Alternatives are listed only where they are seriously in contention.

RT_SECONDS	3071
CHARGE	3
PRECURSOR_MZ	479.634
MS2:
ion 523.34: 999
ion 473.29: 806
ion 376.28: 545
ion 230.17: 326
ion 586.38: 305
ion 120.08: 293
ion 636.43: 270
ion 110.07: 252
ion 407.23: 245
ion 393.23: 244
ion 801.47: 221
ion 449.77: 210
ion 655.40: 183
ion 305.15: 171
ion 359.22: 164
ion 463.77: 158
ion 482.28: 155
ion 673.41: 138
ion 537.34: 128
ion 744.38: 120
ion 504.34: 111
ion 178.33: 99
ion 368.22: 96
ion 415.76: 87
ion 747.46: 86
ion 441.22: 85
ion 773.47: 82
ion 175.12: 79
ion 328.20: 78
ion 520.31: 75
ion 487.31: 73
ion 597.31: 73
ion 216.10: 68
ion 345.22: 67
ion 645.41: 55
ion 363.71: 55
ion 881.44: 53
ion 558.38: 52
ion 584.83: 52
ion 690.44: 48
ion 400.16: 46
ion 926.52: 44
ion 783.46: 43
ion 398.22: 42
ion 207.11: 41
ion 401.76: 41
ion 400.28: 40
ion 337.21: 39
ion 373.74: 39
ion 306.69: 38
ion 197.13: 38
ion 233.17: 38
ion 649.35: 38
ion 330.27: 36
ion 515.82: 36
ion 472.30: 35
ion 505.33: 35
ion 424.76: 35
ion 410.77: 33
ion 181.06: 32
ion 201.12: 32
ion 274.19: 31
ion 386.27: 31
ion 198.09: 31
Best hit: (+229.16)-KSNLELFK(+229.16)
Certainty: 0.30
Next best: K(+229.16)SNLELFK(+229.16) [0.15]
Observed mass: 1435.880 Da
Interpreted peaks for the leading candidate: [(376.28, "y1"), (523.34, "y2"), (636.43, "y3"), (801.47, "b5"), (747.46, "y4-H2O"), (655.40, "b4-NH3"), (328.20, "b4-NH3^2"), (783.46, "b5-H2O"), (330.27, "a1"), (773.47, "a5"), (120.08, "F immonium"), (230.17, "tag ion")]

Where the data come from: Organism(s): Homo sapiens. Experimental condition: material: cultured cells. The digest was prepared with trypsin. Mass spectrometer: Orbitrap Fusion Lumos. Fragmentation method: HCD.